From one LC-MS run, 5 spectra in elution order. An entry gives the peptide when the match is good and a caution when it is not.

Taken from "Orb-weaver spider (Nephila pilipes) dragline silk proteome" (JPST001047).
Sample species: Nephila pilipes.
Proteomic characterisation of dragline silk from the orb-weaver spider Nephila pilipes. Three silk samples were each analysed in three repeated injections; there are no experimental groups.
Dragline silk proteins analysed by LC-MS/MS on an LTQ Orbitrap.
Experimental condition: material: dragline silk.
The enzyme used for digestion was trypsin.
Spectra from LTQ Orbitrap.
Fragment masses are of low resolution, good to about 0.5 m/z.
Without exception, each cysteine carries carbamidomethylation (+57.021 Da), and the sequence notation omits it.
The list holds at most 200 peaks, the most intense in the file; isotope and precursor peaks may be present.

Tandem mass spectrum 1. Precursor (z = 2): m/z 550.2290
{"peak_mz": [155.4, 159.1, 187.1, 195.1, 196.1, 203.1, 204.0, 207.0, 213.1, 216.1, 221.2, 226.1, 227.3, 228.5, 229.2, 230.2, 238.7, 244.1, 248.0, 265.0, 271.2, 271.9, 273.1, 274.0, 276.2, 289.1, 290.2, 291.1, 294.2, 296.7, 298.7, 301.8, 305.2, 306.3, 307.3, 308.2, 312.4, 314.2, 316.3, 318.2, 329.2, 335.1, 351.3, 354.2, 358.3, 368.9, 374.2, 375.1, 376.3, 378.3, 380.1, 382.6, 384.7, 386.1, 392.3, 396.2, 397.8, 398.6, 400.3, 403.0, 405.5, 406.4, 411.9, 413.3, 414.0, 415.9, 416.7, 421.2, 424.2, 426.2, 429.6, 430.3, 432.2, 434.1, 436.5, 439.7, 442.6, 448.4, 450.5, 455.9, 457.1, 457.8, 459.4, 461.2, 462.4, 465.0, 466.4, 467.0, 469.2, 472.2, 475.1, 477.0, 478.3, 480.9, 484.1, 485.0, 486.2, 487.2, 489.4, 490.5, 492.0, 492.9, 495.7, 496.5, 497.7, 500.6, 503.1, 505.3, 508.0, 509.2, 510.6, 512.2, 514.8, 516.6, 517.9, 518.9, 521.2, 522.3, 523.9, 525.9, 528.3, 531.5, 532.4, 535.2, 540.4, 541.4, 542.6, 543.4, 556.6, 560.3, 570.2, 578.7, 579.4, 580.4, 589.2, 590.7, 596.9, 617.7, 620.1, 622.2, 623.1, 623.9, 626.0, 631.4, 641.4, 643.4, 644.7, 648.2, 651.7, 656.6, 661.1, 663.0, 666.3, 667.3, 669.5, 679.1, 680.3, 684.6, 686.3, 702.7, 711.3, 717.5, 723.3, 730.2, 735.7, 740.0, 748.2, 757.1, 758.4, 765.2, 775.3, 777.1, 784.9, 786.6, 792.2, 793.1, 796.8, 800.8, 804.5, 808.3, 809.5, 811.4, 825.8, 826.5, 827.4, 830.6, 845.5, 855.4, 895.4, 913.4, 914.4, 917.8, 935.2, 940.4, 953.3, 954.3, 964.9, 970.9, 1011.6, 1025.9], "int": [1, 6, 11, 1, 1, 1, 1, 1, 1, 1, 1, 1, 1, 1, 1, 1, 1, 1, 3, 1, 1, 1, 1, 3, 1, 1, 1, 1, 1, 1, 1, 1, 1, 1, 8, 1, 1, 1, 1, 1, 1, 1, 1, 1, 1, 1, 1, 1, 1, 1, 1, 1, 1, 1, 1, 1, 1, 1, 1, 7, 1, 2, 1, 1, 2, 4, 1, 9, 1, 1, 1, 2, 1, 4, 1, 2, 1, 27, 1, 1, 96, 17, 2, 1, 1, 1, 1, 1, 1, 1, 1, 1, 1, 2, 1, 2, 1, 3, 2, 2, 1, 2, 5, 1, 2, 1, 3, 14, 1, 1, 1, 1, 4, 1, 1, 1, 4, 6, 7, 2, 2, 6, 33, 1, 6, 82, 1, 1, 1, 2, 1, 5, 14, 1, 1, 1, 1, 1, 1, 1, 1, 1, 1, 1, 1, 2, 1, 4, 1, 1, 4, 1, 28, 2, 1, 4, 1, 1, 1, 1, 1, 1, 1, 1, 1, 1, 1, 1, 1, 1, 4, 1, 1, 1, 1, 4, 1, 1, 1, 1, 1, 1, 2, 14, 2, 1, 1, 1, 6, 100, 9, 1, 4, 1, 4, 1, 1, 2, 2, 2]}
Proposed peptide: SVSCSGTNCK
Conf.: near certain, 99%
Calculated mass: 1098.4434 Da; Intensity explained: 68%; Precursor neutral mass: 1098.443 Da
Explained peaks: 159.1: a(2), 187.1: b(2), 274.0: b(3), 307.3: y(2), 421.2: y(3), 434.1: b(4), 448.4: y(8)-H2O^2+, 457.1: y(8)^2+, 505.3: y(4)-NH3, 521.2: b(5), 522.3: y(4), 541.4: p-H2O^2+, 560.3: b(6)-H2O, 579.4: y(5), 580.4: y(5) isotope, 648.2: y(6)-H2O, 666.3: y(6), 667.3: y(6) isotope, 679.1: b(7), 680.3: b(7) isotope, 775.3: b(8)-H2O, 826.5: y(7), 827.4: y(7) isotope, 895.4: y(8)-H2O, 913.4: y(8), 914.4: y(8) isotope, 953.3: b(9), 954.3: b(9) isotope

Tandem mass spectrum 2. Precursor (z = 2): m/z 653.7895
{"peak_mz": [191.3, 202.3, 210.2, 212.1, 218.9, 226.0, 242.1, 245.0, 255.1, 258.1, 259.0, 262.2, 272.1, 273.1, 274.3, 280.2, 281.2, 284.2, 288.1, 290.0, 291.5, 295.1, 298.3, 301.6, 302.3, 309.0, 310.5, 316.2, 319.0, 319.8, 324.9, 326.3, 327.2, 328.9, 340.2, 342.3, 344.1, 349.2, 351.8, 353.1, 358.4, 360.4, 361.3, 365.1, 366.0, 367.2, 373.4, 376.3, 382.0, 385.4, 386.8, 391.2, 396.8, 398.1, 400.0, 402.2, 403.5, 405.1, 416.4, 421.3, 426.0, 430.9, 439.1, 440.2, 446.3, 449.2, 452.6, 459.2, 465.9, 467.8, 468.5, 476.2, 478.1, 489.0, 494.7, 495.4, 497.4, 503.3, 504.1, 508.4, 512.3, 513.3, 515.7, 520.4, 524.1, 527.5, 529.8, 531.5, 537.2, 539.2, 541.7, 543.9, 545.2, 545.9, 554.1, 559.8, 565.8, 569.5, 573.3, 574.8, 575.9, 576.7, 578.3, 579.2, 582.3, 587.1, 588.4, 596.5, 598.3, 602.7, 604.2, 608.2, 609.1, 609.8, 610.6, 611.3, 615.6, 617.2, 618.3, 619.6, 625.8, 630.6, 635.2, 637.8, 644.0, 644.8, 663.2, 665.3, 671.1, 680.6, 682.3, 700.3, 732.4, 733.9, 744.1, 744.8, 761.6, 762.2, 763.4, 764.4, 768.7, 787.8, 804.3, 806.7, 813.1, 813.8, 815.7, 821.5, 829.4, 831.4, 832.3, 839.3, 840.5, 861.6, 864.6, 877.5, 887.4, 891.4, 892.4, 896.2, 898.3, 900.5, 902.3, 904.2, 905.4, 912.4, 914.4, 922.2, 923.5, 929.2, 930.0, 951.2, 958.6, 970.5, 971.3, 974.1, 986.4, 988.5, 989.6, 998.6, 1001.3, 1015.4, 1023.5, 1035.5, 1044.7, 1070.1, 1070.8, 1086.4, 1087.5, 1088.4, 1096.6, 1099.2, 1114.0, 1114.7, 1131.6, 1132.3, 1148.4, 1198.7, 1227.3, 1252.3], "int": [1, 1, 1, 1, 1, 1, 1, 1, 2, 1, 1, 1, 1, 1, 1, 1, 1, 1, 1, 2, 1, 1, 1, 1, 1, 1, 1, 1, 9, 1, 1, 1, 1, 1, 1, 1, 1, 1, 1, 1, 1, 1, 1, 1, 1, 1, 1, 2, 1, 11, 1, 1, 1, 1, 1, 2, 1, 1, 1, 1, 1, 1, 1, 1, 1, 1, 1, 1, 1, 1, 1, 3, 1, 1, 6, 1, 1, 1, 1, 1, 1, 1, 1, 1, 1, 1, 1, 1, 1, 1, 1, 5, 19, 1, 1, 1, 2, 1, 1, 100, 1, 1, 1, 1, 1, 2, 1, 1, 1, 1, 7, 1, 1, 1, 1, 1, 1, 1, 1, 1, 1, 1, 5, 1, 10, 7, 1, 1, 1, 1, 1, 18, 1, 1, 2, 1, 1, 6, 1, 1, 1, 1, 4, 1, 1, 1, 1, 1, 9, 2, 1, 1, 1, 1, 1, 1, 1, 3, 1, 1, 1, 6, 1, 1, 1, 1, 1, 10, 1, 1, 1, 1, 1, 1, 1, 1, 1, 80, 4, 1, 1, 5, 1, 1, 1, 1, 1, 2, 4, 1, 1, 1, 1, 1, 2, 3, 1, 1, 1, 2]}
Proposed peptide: SACPSCVCPLR
Conf.: near certain, 99%
Calculated mass: 1305.5628 Da; Intensity explained: 65%; Precursor neutral mass: 1305.564 Da
Explained peaks: 319.0: b(3), 385.4: y(3), 494.7: y(8)^2+, 545.2: y(4), 565.8: y(9)-H2O^2+, 574.8: y(9)^2+, 635.2: a(6), 644.8: p-H2O^2+, 744.1: b(7)-H2O, 762.2: b(7), 763.4: b(7) isotope, 804.3: y(6), 891.4: y(7), 892.4: y(7) isotope, 922.2: b(8), 988.5: y(8), 989.6: y(8) isotope, 1132.3: b(10)

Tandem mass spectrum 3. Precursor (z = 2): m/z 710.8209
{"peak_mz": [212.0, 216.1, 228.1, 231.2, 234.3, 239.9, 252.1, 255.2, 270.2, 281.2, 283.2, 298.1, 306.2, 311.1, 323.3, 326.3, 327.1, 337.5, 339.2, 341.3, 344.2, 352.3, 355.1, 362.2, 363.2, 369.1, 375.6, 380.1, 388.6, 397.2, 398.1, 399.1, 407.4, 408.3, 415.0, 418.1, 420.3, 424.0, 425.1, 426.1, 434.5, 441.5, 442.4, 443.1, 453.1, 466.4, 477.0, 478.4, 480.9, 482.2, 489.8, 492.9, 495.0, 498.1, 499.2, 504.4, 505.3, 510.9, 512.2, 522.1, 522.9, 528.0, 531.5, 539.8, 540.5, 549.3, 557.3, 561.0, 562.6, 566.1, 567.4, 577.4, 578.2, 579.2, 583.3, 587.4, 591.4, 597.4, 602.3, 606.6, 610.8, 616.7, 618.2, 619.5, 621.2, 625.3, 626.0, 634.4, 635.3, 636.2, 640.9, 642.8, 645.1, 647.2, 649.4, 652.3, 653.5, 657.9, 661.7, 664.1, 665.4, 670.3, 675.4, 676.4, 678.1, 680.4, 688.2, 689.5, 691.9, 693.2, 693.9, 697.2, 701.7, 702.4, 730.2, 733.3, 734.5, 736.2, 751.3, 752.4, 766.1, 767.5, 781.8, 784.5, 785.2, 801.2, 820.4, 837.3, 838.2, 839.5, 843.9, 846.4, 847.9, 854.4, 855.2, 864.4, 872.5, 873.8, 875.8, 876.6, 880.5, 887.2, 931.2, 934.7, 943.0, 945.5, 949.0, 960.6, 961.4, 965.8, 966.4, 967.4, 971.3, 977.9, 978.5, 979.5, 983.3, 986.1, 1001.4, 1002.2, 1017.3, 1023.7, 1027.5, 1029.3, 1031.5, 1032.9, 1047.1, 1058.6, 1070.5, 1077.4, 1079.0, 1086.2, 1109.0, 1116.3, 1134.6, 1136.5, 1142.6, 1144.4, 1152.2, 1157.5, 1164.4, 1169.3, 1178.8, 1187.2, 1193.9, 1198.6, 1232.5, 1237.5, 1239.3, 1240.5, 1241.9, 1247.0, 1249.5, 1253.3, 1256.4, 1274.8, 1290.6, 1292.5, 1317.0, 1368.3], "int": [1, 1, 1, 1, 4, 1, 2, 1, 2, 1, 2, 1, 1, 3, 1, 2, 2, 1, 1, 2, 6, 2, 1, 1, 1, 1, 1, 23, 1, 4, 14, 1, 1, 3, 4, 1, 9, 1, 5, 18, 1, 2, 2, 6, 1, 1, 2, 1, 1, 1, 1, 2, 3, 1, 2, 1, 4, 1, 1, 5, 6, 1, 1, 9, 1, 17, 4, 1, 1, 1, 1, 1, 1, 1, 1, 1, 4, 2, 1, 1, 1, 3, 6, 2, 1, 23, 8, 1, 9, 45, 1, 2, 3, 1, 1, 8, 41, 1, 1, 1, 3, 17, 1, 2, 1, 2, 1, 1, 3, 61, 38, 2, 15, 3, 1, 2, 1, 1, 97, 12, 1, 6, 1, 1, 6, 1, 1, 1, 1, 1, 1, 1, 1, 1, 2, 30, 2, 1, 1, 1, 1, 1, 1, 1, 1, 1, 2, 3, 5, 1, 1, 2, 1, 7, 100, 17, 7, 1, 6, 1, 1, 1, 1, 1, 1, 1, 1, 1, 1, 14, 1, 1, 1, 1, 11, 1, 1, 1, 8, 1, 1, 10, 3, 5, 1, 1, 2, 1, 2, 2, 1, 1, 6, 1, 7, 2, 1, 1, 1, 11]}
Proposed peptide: NGN[+0.9840]GVNLN[+0.9840]SEWSK
Conf.: very likely, 95%
Calculated mass: 1419.6266 Da; Intensity explained: 56%; Precursor neutral mass: 1419.627 Da
Explained peaks: 234.3: y(2), 344.2: b(4), 420.3: y(3), 425.1: b(5)-H2O, 426.1: b(5)-NH3, 443.1: b(5), 549.3: y(4), 557.3: b(6), 625.3: y(11)^2+, 636.2: y(5), 652.3: b(7)-H2O, 653.5: y(12)^2+, 670.3: b(7), 701.7: p-H2O^2+, 751.3: y(6), 752.4: y(6) isotope, 785.2: b(8), 864.4: y(7), 872.5: b(9), 961.4: y(8)-NH3, 978.5: y(8), 979.5: y(8) isotope, 1001.4: b(10), 1002.2: b(10) isotope, 1077.4: y(9), 1134.6: y(10), 1249.5: y(11), 1256.4: b(12)-H2O

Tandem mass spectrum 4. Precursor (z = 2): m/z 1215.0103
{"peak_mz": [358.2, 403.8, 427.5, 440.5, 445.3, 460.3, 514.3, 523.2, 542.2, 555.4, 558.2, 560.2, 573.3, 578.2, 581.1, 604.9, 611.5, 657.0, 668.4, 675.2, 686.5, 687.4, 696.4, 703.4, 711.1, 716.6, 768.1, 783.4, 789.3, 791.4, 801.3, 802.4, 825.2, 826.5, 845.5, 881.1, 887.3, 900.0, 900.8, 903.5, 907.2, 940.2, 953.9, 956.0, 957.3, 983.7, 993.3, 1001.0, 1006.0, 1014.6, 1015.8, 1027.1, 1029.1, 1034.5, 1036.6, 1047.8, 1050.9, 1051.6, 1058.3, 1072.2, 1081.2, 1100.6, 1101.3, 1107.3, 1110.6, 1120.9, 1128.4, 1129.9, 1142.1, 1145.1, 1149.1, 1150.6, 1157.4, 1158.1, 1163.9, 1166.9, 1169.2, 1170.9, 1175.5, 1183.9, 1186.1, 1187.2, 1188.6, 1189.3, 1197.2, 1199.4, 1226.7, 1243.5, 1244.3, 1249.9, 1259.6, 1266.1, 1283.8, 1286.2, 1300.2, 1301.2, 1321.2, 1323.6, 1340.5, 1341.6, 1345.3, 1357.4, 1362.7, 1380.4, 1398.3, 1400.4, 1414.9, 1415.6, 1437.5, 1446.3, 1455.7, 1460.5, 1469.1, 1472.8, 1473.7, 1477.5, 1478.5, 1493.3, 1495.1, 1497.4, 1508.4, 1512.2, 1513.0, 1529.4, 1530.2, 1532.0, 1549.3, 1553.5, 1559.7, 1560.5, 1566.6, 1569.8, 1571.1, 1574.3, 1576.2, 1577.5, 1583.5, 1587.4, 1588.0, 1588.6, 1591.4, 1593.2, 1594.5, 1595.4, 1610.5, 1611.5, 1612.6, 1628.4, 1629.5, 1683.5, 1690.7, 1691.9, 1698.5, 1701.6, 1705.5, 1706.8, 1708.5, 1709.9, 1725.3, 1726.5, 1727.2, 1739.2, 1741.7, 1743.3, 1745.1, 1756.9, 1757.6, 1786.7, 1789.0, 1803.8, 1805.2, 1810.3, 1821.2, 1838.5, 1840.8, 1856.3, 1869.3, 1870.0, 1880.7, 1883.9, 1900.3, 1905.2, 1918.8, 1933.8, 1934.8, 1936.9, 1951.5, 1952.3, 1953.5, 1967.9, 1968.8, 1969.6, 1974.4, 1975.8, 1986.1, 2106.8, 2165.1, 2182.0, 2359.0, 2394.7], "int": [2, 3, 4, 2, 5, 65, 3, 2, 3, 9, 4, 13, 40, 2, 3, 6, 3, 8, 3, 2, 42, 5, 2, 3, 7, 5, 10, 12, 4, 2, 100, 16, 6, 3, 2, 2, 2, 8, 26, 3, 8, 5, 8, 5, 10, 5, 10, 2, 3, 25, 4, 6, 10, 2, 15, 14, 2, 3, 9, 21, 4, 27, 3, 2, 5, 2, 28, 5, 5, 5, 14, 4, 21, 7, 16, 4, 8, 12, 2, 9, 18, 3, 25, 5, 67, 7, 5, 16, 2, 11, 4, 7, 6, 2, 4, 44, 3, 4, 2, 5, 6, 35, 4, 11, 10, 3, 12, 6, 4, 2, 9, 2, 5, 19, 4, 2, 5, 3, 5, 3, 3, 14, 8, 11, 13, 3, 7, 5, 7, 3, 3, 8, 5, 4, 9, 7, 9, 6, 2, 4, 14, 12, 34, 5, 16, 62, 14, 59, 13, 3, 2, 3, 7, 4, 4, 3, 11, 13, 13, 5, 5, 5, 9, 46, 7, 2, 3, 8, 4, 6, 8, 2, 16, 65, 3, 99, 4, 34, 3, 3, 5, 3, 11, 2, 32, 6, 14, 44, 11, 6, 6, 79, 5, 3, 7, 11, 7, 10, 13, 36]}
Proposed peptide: DNQSDN[-17.0265]GQDDNDNNVDILGDLR
Conf.: toss-up, 40%
Runners-up: DNQSDNGQ[-17.0265]DDNDNNVDILGDLR [long shot, 30%]
The peaks do not settle the modification site.
Precursor neutral mass: 2428.006 Da
Explained peaks, assuming the first: 358.2: b(3), 460.3: y(4), 560.2: b(5), 573.3: y(5), 657.0: b(6), 686.5: y(6), 687.4: y(6) isotope, 783.4: y(7)-H2O, 801.3: y(7), 802.4: y(7) isotope, 825.2: b(8)-NH3, 940.2: b(9)-NH3, 957.3: b(9), 993.3: y(18)^2+, 1014.6: y(9), 1036.6: y(19)^2+, 1072.2: b(10), 1100.6: y(20)^2+, 1128.4: y(10), 1157.4: y(21)^2+, 1169.2: b(11)-NH3, 1186.1: b(11), 1187.2: b(11) isotope, 1243.5: y(11), 1301.2: b(12), 1340.5: y(12)-NH3, 1357.4: y(12), 1398.3: b(13)-NH3, 1472.8: y(13), 1473.7: y(13) isotope, 1512.2: b(14)-NH3, 1529.4: b(14), 1610.5: b(15)-H2O, 1611.5: b(15)-NH3, 1612.6: b(15)-NH3 isotope, 1628.4: b(15), 1629.5: b(15) isotope, 1725.3: b(16)-H2O, 1743.3: b(16), 1838.5: b(17)-H2O, 1856.3: b(17), 1870.0: y(17), 1951.5: b(18)-H2O, 1969.6: b(18)

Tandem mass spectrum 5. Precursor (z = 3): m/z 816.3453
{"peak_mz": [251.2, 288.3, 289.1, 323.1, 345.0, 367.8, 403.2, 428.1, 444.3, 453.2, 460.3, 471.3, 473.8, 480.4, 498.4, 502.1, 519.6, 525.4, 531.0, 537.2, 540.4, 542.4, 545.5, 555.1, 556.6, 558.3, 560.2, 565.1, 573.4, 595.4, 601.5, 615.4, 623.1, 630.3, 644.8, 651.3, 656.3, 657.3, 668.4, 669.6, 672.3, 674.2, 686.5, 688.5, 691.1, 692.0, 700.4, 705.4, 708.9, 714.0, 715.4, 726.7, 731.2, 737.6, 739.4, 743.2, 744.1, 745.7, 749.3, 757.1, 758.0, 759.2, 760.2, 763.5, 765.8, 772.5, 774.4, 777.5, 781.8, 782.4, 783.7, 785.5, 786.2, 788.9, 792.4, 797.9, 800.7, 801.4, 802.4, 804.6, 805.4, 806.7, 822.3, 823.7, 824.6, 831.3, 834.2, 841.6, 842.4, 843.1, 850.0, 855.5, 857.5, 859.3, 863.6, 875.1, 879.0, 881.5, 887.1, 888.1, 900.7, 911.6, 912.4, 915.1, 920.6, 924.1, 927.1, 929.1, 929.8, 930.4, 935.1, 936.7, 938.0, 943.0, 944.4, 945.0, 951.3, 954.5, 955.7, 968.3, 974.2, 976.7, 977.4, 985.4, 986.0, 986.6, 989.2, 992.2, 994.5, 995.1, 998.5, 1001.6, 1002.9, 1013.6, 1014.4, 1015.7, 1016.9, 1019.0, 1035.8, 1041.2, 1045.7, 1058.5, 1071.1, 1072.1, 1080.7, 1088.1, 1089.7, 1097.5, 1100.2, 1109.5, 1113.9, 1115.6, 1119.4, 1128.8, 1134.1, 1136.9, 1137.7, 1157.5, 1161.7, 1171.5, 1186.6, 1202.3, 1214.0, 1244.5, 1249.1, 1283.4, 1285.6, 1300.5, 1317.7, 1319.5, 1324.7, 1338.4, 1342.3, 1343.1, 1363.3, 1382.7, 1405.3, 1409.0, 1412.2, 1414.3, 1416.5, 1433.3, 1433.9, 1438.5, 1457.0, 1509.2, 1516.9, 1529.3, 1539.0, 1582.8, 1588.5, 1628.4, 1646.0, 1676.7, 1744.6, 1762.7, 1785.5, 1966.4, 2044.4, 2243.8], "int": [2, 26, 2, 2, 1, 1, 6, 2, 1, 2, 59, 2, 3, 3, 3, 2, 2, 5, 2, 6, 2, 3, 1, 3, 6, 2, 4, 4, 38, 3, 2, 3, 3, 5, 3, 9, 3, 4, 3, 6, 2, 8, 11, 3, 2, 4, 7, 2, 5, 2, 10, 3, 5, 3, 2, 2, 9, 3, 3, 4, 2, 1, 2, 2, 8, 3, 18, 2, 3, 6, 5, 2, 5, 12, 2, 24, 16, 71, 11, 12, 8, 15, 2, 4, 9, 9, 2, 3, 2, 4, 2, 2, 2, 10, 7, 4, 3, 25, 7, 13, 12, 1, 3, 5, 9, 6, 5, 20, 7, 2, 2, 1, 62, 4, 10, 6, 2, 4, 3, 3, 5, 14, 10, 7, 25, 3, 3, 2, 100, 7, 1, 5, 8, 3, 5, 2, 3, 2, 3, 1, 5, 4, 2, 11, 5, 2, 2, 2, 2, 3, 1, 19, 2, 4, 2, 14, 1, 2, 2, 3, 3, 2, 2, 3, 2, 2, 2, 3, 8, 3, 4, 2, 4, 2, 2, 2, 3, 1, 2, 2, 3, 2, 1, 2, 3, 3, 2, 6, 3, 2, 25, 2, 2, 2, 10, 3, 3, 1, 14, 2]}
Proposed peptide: DNQSDNGQDDN[+0.9840]DNNVDILGDLR
Conf.: toss-up, 60%
Runners-up: DNQSDNGQDDNDN[+0.9840]NVDILGDLR [long shot, 25%]; DNQSDNGQDDNDNN[+0.9840]VDILGDLR [long shot, 5%]
The peaks do not settle the modification site.
Precursor neutral mass: 2446.014 Da
Explained peaks, assuming the first: 288.3: y(2), 403.2: y(3), 460.3: y(4), 560.2: b(5), 573.4: y(5), 651.3: b(12)-H2O^2+, 674.2: b(6), 686.5: y(6), 731.2: b(7), 774.4: b(14)^2+, 801.4: y(7), 802.4: y(7) isotope, 831.3: a(8), 859.3: b(8), 881.5: b(16)^2+, 900.7: y(8), 929.1: b(17)-H2O^2+, 938.0: b(17)^2+, 944.4: y(17)^2+, 994.5: b(18)^2+, 1109.5: y(20)^2+, 1136.9: b(21)^2+, 1319.5: b(12), 1416.5: b(13)-NH3, 1744.6: b(16)-NH3